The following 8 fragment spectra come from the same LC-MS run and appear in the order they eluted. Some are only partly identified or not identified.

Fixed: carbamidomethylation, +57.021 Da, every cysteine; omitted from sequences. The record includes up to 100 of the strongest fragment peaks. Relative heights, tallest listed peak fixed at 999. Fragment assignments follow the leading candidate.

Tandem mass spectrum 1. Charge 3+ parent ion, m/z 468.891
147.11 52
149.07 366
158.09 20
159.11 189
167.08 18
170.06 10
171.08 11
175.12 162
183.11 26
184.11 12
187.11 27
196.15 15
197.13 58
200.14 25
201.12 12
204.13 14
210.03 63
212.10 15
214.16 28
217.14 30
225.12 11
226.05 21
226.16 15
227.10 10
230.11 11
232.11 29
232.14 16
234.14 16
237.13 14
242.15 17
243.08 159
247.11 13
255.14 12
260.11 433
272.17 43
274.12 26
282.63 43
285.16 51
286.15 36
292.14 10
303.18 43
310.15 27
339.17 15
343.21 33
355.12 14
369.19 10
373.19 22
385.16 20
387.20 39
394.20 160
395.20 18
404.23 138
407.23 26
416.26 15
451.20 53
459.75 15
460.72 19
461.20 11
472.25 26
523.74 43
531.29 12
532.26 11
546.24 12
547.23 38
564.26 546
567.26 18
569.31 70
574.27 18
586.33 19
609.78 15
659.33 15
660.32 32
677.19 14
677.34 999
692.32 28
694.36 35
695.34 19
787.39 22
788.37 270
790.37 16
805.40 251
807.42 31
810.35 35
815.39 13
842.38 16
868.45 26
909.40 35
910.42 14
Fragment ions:
m/z 147.11: y1+
m/z 159.11: a2+
m/z 187.11: b2+
m/z 407.23: y3+
m/z 523.74: y8++
m/z 567.26: y4+
m/z 574.27: y9++
m/z 609.78: y10++
m/z 659.33: y11++
m/z 692.32: b7-H2O+
m/z 810.35: y6+
m/z 909.40: y7+
Candidate: SVATHVDQCPYK
Probability: 0.90
Explained intensity: 9% | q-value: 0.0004 | Order not fixed by the main ion series: D7-Q8, P10-Y11
Likely interfering peptide: MQICTQR, charge 2, m/z 468.72; its peaks: y1+ 175.12, b2+ 260.11, y2+ 303.18, b3+ 373.19, y3+ 404.23, y4+ 564.26, y5+ 677.34, y6+ 805.40

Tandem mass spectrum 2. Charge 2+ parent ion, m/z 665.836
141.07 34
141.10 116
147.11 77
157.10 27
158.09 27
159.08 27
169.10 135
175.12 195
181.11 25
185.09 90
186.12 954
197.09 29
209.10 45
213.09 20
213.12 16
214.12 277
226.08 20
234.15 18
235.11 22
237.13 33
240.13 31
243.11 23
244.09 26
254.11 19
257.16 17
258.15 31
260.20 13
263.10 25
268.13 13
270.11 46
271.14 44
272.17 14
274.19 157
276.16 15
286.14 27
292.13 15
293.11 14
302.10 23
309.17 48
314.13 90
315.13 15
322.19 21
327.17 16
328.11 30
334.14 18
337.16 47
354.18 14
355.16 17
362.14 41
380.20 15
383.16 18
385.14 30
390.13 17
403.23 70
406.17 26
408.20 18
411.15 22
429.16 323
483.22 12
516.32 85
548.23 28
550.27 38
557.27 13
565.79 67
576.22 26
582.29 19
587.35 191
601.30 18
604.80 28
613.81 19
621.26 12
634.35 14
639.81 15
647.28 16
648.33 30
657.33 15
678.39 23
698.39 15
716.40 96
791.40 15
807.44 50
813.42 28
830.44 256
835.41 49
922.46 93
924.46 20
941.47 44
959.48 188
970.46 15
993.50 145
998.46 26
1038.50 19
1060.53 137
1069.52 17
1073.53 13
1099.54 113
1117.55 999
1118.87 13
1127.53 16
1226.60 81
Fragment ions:
m/z 141.07: internal-GT-H2O
m/z 157.10: internal-VG
m/z 158.09: y1-NH3+
m/z 159.08: internal-GT
m/z 175.12: y1+
m/z 186.12: a2+
m/z 197.09: b2-NH3+
m/z 214.12: b2+
m/z 226.08: internal-EN-H2O
m/z 240.13: internal-VGT-H2O
m/z 244.09: internal-EN
m/z 254.11: b3-NH3+
m/z 257.16: y2-NH3+
m/z 258.15: internal-VGT
m/z 271.14: b3+
m/z 274.19: y2+
m/z 315.13: internal-NEA
m/z 354.18: b4-H2O+
m/z 355.16: b4-NH3+
m/z 403.23: y3+
m/z 483.22: b5-H2O+
m/z 516.32: y4+
m/z 550.27: y10-H2O++
m/z 587.35: y5+
m/z 716.40: y6+
m/z 813.42: y7-NH3+
m/z 830.44: y7+
m/z 941.47: y8-H2O+
m/z 959.48: y8+
m/z 1060.53: y9+
m/z 1099.54: y10-H2O+
m/z 1117.55: y10+
Candidate: NVGTENEALEVR
Probability: 0.99
Explained intensity: 62% | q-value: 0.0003 | Organism: Bombyx mori | Order not fixed by the main ion series: N1-V2

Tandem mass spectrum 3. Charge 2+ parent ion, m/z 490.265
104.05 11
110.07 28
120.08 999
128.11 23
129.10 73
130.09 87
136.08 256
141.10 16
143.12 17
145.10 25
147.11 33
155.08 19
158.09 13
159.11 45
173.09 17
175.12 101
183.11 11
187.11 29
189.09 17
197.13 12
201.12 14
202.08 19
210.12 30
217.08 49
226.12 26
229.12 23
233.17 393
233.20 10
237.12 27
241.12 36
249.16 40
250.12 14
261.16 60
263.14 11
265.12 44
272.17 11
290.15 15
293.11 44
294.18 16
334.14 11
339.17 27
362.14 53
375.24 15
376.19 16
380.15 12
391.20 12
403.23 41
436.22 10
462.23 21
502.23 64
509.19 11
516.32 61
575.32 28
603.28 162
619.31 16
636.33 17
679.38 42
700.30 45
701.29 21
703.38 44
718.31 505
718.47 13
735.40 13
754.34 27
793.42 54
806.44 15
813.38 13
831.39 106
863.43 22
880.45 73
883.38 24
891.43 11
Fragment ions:
m/z 136.08: imm(Y)
m/z 158.09: y1-NH3+
m/z 159.11: a2+
m/z 175.12: y1+
m/z 187.11: b2+
m/z 290.15: y2+
m/z 403.23: y3+
m/z 516.32: y4+
m/z 679.38: y5+
m/z 793.42: y6+
m/z 863.43: y7-NH3+
m/z 880.45: y7+
Candidate: VSNYIIDR
Probability: 0.99
Explained intensity: 17% | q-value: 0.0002 | Order not fixed by the main ion series: none

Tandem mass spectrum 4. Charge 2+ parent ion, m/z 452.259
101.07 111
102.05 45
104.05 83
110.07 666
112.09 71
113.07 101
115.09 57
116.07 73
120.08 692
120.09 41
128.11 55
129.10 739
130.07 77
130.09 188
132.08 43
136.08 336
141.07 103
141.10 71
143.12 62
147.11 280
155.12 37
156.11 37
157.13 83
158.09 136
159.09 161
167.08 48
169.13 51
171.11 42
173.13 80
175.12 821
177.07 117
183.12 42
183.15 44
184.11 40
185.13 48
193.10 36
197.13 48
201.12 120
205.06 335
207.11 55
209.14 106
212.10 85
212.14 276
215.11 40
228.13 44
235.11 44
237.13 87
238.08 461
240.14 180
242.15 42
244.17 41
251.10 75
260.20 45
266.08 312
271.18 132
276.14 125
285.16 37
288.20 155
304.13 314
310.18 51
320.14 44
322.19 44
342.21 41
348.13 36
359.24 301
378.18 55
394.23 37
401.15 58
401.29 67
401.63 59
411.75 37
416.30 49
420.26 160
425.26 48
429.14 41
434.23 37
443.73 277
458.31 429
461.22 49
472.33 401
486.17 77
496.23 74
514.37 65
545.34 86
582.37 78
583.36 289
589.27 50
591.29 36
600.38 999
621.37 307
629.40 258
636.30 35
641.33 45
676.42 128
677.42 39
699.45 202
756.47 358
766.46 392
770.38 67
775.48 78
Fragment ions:
m/z 101.07: imm(Q)
m/z 104.05: imm(M)
m/z 112.09: imm(R-NH3)
m/z 141.07: b2-CH4SO+
m/z 158.09: y1-NH3+
m/z 175.12: y1+
m/z 177.07: a2+
m/z 205.06: b2+
m/z 240.14: b3-CH4SO+
m/z 271.18: y2-NH3+
m/z 276.14: a3+
m/z 285.16: internal-GVQ
m/z 288.20: y2+
m/z 304.13: b3+
m/z 342.21: y3-NH3+
m/z 359.24: y3+
m/z 420.26: precursor-CH4SO++
m/z 472.33: y4+
m/z 583.36: y5-NH3+
m/z 600.38: y5+
m/z 699.45: y6+
m/z 756.47: y7+
Candidate: M[Oxidation]GVQLALR
Probability: 0.99
Explained intensity: 37% | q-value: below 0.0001 | Organism: Bombyx mori | Order not fixed by the main ion series: none

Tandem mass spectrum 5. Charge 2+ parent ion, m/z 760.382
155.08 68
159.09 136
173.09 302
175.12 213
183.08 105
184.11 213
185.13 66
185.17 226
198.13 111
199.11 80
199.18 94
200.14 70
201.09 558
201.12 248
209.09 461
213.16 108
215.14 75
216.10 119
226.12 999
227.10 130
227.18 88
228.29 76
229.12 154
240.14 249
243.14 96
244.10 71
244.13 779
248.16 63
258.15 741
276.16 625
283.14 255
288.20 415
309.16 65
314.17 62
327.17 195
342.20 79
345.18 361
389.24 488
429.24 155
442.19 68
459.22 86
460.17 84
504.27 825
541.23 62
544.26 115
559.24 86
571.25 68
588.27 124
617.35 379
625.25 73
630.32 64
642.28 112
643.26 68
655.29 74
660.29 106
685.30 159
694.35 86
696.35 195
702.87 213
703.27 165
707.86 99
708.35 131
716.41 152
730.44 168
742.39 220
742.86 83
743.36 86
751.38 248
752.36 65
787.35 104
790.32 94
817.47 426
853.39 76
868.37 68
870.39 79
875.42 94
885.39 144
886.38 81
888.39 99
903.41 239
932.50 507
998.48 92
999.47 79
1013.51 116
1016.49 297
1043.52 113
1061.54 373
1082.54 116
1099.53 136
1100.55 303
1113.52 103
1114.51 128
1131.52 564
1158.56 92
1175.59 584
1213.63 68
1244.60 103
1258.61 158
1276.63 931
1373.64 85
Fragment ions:
m/z 199.18: internal-LI-CO
m/z 201.12: internal-SL
m/z 215.14: internal-IE-CO
m/z 216.10: internal-TN
m/z 226.12: b2-H2O+
m/z 227.10: b2-NH3+
m/z 227.18: internal-LI
m/z 229.12: internal-ID
m/z 243.14: internal-IE
m/z 244.10: internal-NE
m/z 244.13: b2+
m/z 258.15: y2-H2O+
m/z 276.16: y2+
m/z 327.17: b3-H2O+
m/z 342.20: internal-LID
m/z 345.18: b3+
m/z 389.24: y3+
m/z 429.24: internal-DSLI
m/z 442.19: b4-NH3+
m/z 459.22: b4+
m/z 460.17: internal-TNED
m/z 504.27: y4+
m/z 571.25: b5-NH3+
m/z 588.27: b5+
m/z 617.35: y5+
m/z 694.35: y12-NH3++
m/z 702.87: y12++
m/z 730.44: y6+
m/z 751.38: precursor-H2O++
m/z 790.32: b7+
m/z 817.47: y7+
m/z 875.42: a8+
m/z 885.39: b8-H2O+
m/z 886.38: b8-NH3+
m/z 903.41: b8+
m/z 932.50: y8+
m/z 998.48: b9-H2O+
m/z 999.47: b9-NH3+
m/z 1016.49: b9+
m/z 1043.52: y9-H2O+
m/z 1061.54: y9+
m/z 1113.52: b10-H2O+
m/z 1114.51: b10-NH3+
m/z 1131.52: b10+
m/z 1158.56: y10-NH3+
m/z 1175.59: y10+
m/z 1244.60: b11+
m/z 1258.61: y11-H2O+
m/z 1276.63: y11+
m/z 1373.64: b12+
Candidate: DKTNEDSLIDIEK
Probability: 0.99
Explained intensity: 65% | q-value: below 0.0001 | Organism: Bombyx mori | Order not fixed by the main ion series: none

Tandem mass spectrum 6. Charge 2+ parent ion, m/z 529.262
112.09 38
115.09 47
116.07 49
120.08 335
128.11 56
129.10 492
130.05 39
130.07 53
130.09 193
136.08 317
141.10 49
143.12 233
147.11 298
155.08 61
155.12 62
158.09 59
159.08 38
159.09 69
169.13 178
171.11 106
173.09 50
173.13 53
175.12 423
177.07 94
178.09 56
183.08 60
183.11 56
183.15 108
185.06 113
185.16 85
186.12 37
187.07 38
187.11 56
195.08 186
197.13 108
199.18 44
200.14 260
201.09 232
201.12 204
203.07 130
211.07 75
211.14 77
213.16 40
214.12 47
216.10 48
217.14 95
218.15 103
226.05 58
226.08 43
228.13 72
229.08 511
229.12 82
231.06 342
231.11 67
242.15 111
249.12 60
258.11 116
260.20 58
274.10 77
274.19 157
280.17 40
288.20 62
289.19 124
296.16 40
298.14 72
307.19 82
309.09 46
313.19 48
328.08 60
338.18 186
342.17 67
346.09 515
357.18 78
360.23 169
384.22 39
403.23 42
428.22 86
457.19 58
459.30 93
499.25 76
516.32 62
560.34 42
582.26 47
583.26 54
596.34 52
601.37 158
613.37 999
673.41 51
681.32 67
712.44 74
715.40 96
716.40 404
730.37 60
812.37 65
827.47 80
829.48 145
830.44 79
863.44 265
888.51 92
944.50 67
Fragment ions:
m/z 112.09: imm(R-NH3)
m/z 158.09: y1-NH3+
m/z 175.12: y1+
m/z 203.07: a2+
m/z 231.06: b2+
m/z 274.19: y2+
m/z 307.19: y5++
m/z 328.08: b3-H2O+
m/z 346.09: b3+
m/z 403.23: y3+
m/z 516.32: y4+
m/z 596.34: y5-NH3+
m/z 613.37: y5+
m/z 712.44: y6+
m/z 827.47: y7+
Candidate: DDDVPLEVR
Probability: 0.99
Explained intensity: 25% | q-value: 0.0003 | Order not fixed by the main ion series: none

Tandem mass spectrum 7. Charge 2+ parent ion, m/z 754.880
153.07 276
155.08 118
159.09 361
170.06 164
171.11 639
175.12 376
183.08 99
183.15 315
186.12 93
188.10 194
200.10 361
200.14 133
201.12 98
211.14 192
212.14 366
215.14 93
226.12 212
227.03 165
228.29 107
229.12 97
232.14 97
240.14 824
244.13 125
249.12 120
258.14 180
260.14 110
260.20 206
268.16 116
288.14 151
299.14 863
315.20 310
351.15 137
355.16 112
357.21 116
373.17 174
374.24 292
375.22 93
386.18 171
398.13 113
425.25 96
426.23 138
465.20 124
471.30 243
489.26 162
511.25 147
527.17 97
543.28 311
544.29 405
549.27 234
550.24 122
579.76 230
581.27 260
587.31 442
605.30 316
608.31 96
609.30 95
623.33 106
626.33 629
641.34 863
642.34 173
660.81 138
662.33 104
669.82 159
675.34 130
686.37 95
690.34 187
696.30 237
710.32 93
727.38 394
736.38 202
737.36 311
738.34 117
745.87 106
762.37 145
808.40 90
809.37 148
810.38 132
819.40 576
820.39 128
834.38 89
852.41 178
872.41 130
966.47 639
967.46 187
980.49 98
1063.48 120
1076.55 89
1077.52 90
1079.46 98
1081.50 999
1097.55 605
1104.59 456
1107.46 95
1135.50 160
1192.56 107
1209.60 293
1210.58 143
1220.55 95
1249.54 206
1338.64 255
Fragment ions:
m/z 159.09: imm(W)
m/z 171.11: b2+
m/z 260.20: y2+
m/z 355.16: internal-EKD-H2O
m/z 357.21: y3-NH3+
m/z 373.17: internal-EKD
m/z 374.24: y3+
m/z 489.26: y4+
m/z 543.28: b5+
m/z 605.30: y10++
m/z 660.81: y11-H2O++
m/z 669.82: y11++
m/z 675.34: y5+
m/z 690.34: b6+
m/z 745.87: precursor-H2O++
m/z 762.37: y6+
m/z 819.40: y7+
m/z 966.47: y8+
m/z 1063.48: y9-H2O+
m/z 1081.50: y9+
m/z 1135.50: b10+
m/z 1192.56: y10-NH3+
m/z 1209.60: y10+
m/z 1249.54: b11+
m/z 1338.64: y11+
Candidate: AVEKDFGSWDNIK
Probability: 0.45
Alternative assignments: AVEKDFGSWDNLK (0.45)

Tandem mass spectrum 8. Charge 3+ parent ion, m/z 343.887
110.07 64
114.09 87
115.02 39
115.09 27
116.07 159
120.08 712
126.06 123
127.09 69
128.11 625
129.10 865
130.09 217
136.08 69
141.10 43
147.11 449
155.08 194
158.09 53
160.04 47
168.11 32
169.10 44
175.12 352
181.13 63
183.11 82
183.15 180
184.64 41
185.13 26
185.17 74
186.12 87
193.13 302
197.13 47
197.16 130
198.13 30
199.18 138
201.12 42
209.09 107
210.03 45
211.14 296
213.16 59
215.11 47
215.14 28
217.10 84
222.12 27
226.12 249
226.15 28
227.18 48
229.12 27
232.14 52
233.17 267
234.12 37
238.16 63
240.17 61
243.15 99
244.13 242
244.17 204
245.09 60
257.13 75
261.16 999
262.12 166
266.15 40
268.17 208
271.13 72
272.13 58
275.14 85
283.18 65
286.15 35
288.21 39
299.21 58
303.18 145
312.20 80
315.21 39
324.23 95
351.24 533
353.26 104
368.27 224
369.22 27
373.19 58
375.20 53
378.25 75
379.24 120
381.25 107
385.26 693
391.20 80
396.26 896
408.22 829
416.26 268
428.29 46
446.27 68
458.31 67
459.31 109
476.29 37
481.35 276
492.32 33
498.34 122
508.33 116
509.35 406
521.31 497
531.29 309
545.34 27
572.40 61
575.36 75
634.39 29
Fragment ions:
m/z 120.08: imm(F)
m/z 127.09: internal-GP-CO
m/z 129.10: y1-H2O+
m/z 130.09: y1-NH3+
m/z 147.11: y1+
m/z 155.08: internal-GP
m/z 168.11: b2-H2O+
m/z 169.10: b2-NH3+
m/z 183.15: internal-PL-CO
m/z 186.12: b2+
m/z 199.18: internal-LI-CO
m/z 211.14: internal-PL
m/z 227.18: internal-LI
m/z 234.12: internal-FN-CO
m/z 243.15: y2-H2O+
m/z 244.13: y2-NH3+
m/z 261.16: y2+
m/z 262.12: internal-FN
m/z 266.15: b3-NH3+
m/z 268.17: internal-GPL
m/z 283.18: b3+
m/z 324.23: internal-PLI
m/z 375.20: internal-IFN
m/z 378.25: b4-H2O+
m/z 379.24: b4-NH3+
m/z 381.25: internal-GPLI
m/z 385.26: b7++
m/z 391.20: y3-NH3+
m/z 396.26: b4+
m/z 408.22: y3+
m/z 481.35: a5+
m/z 492.32: b5-NH3+
m/z 509.35: b5+
m/z 521.31: y4+
m/z 634.39: y5+
Candidate: KGPLIIFNK
Probability: 0.99
Explained intensity: 58% | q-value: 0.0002 | Order not fixed by the main ion series: K1-G2

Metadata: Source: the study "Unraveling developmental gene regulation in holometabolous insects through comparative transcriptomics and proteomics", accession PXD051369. In terms of species, the sample is from Bombyx mori. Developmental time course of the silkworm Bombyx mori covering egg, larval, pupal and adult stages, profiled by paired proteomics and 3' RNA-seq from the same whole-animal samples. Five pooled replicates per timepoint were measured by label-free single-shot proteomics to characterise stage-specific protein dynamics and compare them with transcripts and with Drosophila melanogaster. Proteins were digested with trypsin. Acquired on Orbitrap Exploris 480 with HCD.